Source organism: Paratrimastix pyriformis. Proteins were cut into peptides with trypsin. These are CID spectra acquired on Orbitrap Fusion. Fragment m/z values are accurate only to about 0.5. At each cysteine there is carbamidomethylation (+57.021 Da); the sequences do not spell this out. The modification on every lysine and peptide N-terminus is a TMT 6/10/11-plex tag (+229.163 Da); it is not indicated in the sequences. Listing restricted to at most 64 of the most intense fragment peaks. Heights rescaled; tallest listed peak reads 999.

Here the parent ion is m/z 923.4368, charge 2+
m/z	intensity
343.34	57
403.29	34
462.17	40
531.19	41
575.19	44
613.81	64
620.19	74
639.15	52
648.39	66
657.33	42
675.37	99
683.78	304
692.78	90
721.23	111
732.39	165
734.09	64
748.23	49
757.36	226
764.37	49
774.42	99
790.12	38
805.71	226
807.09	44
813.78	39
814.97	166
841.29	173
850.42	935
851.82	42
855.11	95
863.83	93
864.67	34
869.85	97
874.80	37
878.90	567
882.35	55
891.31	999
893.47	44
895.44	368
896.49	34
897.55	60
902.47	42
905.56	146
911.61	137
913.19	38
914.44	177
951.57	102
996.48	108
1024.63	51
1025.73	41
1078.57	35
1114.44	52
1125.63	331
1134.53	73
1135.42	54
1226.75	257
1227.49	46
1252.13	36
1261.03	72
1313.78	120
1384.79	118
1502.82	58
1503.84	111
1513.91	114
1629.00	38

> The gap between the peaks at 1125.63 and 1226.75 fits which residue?
The separation is 101.12, consistent with threonine (T) at residue mass 101.05.

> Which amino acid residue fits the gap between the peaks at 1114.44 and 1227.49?
Observed difference: 113.05. Matching residue: leucine or isoleucine (L/I). Residue mass: 113.08.

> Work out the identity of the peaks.
y5 (462.17); y7 +SA (620.19); y8 +T (721.23); y9 +E (850.42); y10 +T (951.57); y11 +Y (1114.44); y12 +L (1227.49); y14 +M(+15.99)E (1503.84); b1 +L (343.34); b4 +M(+15.99)EL (732.39); b5 +Y (895.44); b6 +T (996.48); b7 +E (1125.63); b8 +T (1226.75); b9 +S (1313.78); b10 +A (1384.79); b11 +E (1513.91); b12 +D (1629.00); parent-H2O 2+ (914.44); b5 isotope (896.49)

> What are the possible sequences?
1. LM(+15.99)ELYTETSAEDAGA | almost certain

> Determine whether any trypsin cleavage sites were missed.
No missed cleavages.

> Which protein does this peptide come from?
Small ribosomal subunit protein eS1 (PAPYR_7899, A0ABQ9YMN6), residues 229 to 243.